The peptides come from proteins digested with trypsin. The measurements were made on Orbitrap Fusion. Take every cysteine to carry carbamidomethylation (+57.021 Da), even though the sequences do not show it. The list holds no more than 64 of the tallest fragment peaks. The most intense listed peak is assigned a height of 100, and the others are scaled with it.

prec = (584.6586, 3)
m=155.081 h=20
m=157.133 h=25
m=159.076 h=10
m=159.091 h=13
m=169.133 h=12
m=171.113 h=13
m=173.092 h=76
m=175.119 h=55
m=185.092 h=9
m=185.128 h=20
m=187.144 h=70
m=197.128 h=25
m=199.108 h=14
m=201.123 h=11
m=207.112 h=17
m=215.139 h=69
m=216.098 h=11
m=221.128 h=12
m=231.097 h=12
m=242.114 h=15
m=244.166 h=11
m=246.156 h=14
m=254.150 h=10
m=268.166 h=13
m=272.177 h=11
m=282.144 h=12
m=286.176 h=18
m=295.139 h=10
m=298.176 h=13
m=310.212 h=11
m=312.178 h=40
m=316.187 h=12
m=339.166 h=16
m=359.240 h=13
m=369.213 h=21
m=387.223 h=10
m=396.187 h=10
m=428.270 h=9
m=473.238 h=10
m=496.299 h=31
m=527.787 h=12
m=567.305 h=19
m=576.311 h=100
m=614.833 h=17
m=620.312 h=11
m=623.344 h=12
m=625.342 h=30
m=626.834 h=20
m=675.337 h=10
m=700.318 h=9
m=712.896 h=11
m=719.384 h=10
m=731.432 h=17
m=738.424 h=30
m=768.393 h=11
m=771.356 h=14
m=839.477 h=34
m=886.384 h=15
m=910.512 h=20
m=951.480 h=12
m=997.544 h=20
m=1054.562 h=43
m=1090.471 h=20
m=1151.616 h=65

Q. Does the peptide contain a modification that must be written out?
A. No.

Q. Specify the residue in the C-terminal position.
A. Arginine, R.

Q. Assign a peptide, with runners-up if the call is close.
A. TALTLTPGSATLEHLAR
Confidence: secure
Could also be: none

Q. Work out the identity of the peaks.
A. 175.119 is y1, 246.156 is y2, 359.240 is y3, 496.299 is y4, 625.342 is y5, 738.424 is y6, 839.477 is y7, 910.512 is y8, 997.544 is y9, 1054.562 is y10, 527.787 is y10++, 1151.616 is y11, 576.311 is y11++, 626.834 is y12++, 173.092 is b2, 286.176 is b3, 387.223 is b4, 567.305 is y11-H2O++, 155.081 is b2-H2O, 268.166 is b3-H2O, 369.213 is b4-H2O, 157.133 is internal AL-CO, 159.076 is internal SA, 171.113 is internal TP-CO, 185.128 is internal AL, 187.144 is internal LT-CO, 197.128 is internal LT-H2O, 199.108 is internal TP, 215.139 is internal LT, 216.098 is internal GSA, 242.114 is internal PGS, 298.176 is internal TLT-H2O, 316.187 is internal TLT

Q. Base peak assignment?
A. Ion: y11++. m/z: 576.311. Corresponds to the last 11 residues (PGSATLEHLAR), charge 2+.

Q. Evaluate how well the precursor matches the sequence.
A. m/z calculated: 584.6599. Resulting error: -2.2 ppm.

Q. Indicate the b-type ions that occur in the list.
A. b2, b3 and b4.

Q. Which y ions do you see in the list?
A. y1, y2, y3, y4, y5, y6, y7, y8, y9, y10, y11 and y12.